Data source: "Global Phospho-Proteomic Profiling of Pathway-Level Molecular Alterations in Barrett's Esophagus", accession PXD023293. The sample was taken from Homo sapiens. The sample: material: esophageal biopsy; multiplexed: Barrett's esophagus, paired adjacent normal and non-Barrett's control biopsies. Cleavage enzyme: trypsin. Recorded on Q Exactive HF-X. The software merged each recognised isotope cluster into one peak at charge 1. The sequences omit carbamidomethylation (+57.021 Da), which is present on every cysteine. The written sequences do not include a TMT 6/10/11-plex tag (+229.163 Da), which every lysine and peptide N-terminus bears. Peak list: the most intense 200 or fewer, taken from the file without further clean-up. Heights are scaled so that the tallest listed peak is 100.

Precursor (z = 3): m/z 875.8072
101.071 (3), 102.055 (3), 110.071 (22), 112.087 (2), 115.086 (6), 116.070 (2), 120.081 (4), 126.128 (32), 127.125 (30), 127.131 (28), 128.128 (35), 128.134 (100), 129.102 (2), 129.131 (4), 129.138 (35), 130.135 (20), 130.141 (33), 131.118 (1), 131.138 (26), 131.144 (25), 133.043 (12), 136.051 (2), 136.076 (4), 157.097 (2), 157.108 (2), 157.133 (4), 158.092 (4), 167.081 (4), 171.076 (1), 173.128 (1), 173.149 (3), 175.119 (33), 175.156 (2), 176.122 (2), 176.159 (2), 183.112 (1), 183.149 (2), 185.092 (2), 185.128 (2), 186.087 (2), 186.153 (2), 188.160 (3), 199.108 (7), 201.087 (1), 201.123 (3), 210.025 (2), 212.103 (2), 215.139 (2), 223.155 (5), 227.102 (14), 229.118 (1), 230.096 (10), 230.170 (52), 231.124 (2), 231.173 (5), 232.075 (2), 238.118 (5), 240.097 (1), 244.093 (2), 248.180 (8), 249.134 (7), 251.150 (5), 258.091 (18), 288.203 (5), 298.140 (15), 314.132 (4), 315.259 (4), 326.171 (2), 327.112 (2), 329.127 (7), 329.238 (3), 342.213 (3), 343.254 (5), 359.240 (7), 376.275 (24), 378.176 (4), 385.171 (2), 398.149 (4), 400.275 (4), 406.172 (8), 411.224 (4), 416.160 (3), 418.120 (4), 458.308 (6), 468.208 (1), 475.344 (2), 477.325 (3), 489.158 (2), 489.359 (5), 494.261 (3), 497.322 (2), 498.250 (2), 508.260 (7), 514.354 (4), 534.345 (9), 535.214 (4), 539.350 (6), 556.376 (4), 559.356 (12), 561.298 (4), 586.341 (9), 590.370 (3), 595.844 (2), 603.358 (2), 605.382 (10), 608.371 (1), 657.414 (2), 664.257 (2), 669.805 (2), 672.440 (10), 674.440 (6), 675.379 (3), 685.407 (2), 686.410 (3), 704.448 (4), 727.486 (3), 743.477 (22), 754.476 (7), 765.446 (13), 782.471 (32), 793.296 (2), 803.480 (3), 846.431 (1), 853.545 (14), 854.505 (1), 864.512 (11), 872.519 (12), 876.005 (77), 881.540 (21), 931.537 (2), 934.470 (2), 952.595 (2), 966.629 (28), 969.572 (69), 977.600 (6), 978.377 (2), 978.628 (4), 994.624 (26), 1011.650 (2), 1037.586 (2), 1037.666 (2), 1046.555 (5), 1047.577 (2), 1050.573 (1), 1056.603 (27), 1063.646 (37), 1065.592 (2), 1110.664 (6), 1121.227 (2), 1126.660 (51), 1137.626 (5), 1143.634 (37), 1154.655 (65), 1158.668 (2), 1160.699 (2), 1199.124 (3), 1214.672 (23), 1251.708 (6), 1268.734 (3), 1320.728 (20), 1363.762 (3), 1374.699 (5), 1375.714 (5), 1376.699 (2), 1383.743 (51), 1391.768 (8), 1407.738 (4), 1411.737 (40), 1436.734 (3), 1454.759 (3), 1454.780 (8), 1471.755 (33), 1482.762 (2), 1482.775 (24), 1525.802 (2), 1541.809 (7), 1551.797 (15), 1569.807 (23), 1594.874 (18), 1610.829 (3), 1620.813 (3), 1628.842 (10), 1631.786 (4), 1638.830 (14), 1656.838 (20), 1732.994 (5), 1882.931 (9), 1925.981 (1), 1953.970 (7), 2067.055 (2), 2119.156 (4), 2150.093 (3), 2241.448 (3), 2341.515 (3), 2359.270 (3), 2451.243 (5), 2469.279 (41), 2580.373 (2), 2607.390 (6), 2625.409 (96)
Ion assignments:
175.12  y1
288.20  y2
359.24  y3
458.31  y4
559.36  y5
672.44  y6
743.48  y7
872.52  y8
969.57  y9
1056.60  y10
1143.63  y11
1214.67  y12
1374.70  y13
1471.76  y14
1631.79  y15
400.28  b2
556.38  b3
782.47  b5
881.54  b6
994.62  b7
1154.66  b8
1251.71  b9
1411.74  b10
1482.78  b11
1569.81  b12
1656.84  b13
1882.93  b15
1953.97  b16
2067.06  b17
157.11  y1-H2O
158.09  y1-NH3
342.21  y3-NH3
854.51  y8-H2O
539.35  b3-NH3
765.45  b5-NH3
864.51  b6-NH3
977.60  b7-NH3
1137.63  b8-NH3
1551.80  b12-H2O
1638.83  b13-H2O
2150.09  b18-H2O
754.48  a5
853.55  a6
966.63  a7
1126.66  a8
1383.74  a10
1454.78  a11
1541.81  a12
1628.84  a13
1925.98  a16
2625.41  precursor
157.10  int. SP-CO
157.13  int. AL-CO
167.08  int. SP-H2O
173.13  int. TV-CO
183.11  int. TV-H2O
185.09  int. SP
185.13  int. AL
199.11  int. PE-CO
201.09  int. EA
201.12  int. TV
215.14  int. LT
227.10  int. PE
229.12  int. EV
230.10  int. CP-CO
232.08  int. CA
258.09  int. CP
298.14  int. PEA
314.13  int. SPE
326.17  int. PEV
329.13  int. PCA
385.17  int. SPEA
411.22  int. PEAL
416.16  int. PCAS
418.12  int. CPC
489.16  int. CPCA
102.06  immonium E
112.09  immonium R-NH3
133.04  immonium C(cam)
230.17  whole tag
126.13  reporter ion
127.13  reporter ion
127.13  reporter ion
128.13  reporter ion
128.13  reporter ion
129.13  reporter ion
129.14  reporter ion
130.14  reporter ion
130.14  reporter ion
131.14  reporter ion
131.14  reporter ion
176.12  y1 isotope
231.17  whole tag isotope
1375.71  y13 isotope
Plausible peptides:
  GLRPEVICPCASSPEALTVAIR 99%
PTMs: only the fixed ones
Elemental formula: C110[13C]4H194N31[15N]O34S2
Theoretical neutral mass: 2624.3981 Da
Precursor error: +0.6 ppm
Matched intensity: 73%
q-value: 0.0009
Protein match: Disco-interacting protein 2 homolog A (DIP2A, Q14689)
Residues: 657-678
Taxon: Homo sapiens
Residues whose order the peaks leave open: G1-L2, P4-E5